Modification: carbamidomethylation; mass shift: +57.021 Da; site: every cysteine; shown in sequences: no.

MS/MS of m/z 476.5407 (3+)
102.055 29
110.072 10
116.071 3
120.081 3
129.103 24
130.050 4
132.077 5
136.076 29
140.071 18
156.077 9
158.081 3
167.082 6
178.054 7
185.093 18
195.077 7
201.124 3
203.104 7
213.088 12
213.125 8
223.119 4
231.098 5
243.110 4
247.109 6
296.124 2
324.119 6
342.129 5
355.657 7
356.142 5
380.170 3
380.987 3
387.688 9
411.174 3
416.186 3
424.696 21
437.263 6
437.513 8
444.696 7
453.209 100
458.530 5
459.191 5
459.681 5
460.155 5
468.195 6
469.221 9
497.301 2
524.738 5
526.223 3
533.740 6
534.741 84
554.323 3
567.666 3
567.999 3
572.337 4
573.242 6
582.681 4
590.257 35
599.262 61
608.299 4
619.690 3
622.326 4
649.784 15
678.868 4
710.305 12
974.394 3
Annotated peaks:
102.055,a1
136.076,immonium Y
203.104,a2
213.088,b2-H2O
231.098,b2
342.129,b3-H2O
416.186,y6-NH3++
424.696,y6++
444.696,y7-NH3++
453.209,y7++
526.223,y8-NH3++
534.741,y8++
590.257,y9-H2O++
599.262,y9++
649.784,y10++
Peptide call: ETEYGPCRREM - high
Modifications: only the fixed ones | Chemical formula: C57H90N18O21S2 | Calculated mass: 1426.5969 Da | Precursor error: +2.3 ppm | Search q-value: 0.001 | Source protein: Insulin-like growth factor-binding protein 3 (IGFBP3, P17936) | Protein positions: 207-217 | Organism: Homo sapiens

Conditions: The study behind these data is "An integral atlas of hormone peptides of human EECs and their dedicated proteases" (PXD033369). The sample comes from Homo sapiens. Sample conditions: genotype: wild type. The analysis was done without digesting the sample with a protease. The instrument used was Orbitrap Exploris 480.